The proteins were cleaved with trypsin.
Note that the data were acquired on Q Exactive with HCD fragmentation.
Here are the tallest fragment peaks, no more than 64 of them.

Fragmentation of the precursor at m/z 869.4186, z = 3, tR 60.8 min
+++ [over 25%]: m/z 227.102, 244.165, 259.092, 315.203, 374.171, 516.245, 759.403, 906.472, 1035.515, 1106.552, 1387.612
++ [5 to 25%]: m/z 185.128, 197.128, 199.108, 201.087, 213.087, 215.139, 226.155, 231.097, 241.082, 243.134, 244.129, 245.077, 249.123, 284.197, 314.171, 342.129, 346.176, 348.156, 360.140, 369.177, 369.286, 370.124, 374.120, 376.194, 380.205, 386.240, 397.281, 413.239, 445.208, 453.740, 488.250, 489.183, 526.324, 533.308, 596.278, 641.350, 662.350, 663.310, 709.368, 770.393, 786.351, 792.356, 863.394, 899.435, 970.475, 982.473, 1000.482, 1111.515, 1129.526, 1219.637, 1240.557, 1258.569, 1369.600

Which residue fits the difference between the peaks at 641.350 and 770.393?
The residue mass of glutamate (E) is 129.043, which matches the gap of 129.043.

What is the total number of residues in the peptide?
It has 23 residues.

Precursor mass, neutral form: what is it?
Neutral mass = 3 × (m/z − 1.00728) = 2605.234 Da.

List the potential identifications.
LGLLEDEETEEEIAEFPEFAAPK
Est. probability: 0.99

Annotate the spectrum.
m/z 244.165: y2
m/z 315.203: y3
m/z 386.240: y4
m/z 533.308: y5
m/z 662.350: y6
m/z 759.403: y7
m/z 380.205: y7^2+
m/z 906.472: y8
m/z 453.740: y8^2+
m/z 1035.515: y9
m/z 1106.552: y10
m/z 1219.637: y11
m/z 284.197: b3
m/z 397.281: b4
m/z 526.324: b5
m/z 641.350: b6
m/z 770.393: b7
m/z 899.435: b8
m/z 1000.482: b9
m/z 1129.526: b10
m/z 1258.569: b11
m/z 1387.612: b12
m/z 226.155: y2-18
m/z 982.473: b9-18
m/z 1111.515: b10-18
m/z 1240.557: b11-18
m/z 1369.600: b12-18
m/z 369.286: a4
m/z 185.128: int. IA
m/z 199.108: int. PE-28
m/z 201.087: int. AE
m/z 213.087: int. ET-18
m/z 215.139: int. LE-28
m/z 227.102: int. PE
m/z 231.097: int. ET
m/z 241.082: int. EE-18
m/z 243.134: int. LE
m/z 245.077: int. ED
m/z 259.092: int. EE
m/z 314.171: int. EIA
m/z 342.129: int. EET-18
m/z 348.156: int. AEF
m/z 360.140: int. EET
m/z 374.120: int. EDE
m/z 374.171: int. EFP
m/z 413.239: int. GLLE
m/z 445.208: int. AEFP
m/z 489.183: int. EETE
m/z 516.245: int. PEFAA

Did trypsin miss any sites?
The peptide contains none.

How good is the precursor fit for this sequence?
By calculation the m/z is 869.4180, which means an error of +0.6 ppm.